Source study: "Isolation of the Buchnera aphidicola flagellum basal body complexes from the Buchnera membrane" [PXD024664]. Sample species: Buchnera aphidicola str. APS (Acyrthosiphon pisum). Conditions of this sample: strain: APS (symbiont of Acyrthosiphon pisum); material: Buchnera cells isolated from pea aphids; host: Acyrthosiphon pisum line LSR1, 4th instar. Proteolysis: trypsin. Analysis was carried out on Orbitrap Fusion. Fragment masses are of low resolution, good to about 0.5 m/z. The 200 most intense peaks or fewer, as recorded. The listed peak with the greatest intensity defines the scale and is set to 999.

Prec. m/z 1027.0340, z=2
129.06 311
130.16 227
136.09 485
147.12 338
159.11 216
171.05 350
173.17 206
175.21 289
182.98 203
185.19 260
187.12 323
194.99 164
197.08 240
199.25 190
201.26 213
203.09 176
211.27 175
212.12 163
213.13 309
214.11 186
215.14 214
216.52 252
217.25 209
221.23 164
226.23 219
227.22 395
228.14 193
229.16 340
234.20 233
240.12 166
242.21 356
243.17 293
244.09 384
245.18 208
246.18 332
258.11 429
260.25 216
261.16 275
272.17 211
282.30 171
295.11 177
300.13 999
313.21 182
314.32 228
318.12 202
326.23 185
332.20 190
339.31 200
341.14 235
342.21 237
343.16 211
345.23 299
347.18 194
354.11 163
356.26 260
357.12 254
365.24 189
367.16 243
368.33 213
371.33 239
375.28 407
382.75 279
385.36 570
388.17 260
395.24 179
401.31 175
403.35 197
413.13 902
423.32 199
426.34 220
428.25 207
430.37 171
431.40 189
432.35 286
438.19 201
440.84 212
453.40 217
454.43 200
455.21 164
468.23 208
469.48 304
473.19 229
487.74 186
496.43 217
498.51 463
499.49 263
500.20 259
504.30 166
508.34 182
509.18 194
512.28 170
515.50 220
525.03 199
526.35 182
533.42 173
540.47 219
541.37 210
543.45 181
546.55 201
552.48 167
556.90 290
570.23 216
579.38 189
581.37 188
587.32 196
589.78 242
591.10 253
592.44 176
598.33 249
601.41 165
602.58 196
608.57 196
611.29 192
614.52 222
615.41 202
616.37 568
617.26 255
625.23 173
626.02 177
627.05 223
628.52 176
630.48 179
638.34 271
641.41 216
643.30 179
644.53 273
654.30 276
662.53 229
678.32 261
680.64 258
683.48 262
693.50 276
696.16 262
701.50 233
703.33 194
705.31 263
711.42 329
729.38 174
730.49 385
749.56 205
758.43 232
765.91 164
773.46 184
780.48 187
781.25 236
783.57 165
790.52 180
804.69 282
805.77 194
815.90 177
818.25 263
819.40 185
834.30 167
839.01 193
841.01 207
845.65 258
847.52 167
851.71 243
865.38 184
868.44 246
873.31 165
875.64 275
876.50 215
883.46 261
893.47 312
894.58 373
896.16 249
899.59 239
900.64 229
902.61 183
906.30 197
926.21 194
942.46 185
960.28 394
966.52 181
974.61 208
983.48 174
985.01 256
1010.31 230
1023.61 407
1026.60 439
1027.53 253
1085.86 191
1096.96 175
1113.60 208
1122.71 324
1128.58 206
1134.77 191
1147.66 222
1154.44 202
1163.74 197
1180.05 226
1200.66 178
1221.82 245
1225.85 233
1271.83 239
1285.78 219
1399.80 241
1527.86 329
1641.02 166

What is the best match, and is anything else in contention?
1. IGEIIQNYVESNNFSVVK (99%)

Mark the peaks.
147.12 y1; 246.18 y2; 345.23 y3; 432.35 y4; 579.38 y5; 693.50 y6; 894.58 y8; 1023.61 y9; 1122.71 y10; 1285.78 y11; 1399.80 y12; 1527.86 y13; 1641.02 y14; 171.05 b2; 300.13 b3; 413.13 b4; 526.35 b5; 654.30 b6; 129.06 y1-18; 395.24 b4-18; 508.34 b5-18; 272.17 a3; 136.09 imm(Y)

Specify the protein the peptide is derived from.
Methionine aminopeptidase (map, P57324), residues 149 to 166.

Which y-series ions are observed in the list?
y1, y2, y3, y4, y5, y6, y8, y9, y10, y11, y12, y13 and y14.

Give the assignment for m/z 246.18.
The peak at m/z 246.18 belongs to y2, i.e. the last 2 residues (VK), charge 1+.